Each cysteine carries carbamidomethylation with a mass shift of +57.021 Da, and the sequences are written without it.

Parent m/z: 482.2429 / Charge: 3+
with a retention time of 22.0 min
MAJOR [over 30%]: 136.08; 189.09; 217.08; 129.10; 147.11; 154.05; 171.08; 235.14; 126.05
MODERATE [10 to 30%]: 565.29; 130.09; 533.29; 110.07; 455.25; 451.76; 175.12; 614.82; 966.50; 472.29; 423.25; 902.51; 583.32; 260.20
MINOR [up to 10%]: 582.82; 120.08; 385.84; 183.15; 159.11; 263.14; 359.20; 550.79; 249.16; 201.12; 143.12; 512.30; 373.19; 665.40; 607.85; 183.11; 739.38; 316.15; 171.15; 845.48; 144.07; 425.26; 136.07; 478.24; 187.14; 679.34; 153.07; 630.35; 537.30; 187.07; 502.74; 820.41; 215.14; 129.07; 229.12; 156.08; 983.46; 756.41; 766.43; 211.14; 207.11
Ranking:
#1 SEVYGPM[+15.9949]KNYLK | 0.99
Calculated mass: 1443.7068 Da; Matched intensity: 64%; Bonds covered: 9 of 11; Protein match: Aminopeptidase N (ANPEP, P15144); Taxon: Homo sapiens; Neutral mass: 1443.707 Da
Marked peaks: 129.10 y1-H2O; 130.09 y1-NH3; 136.08 immonium Y; 147.11 y1; 189.09 a2; 201.12 int EV-CO; 217.08 b2; 229.12 int EV; 235.14 int VY-CO; 260.20 y2; 263.14 int VY; 316.15 b3; 373.19 int PM[+15.9949]K; 423.25 y7-CH4SO++; 455.25 y7++; 533.29 y9-CH4SO++; 537.30 y4; 565.29 y9++; 582.82 y10-CH4SO++; 583.32 y10-CH4SO++ M+1; 614.82 y10++; 665.40 y5; 679.34 y11++; 845.48 y7-CH4SO; 966.50 y8

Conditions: Origin (species): Homo sapiens. Sample details: material: urine; clinical group: healthy; extract: protein fraction (ultrafiltration retentate, digested); fraction: fraction 6; method: LC-MS/MS, Q Exactive. For these spectra the fragmentation method was HCD.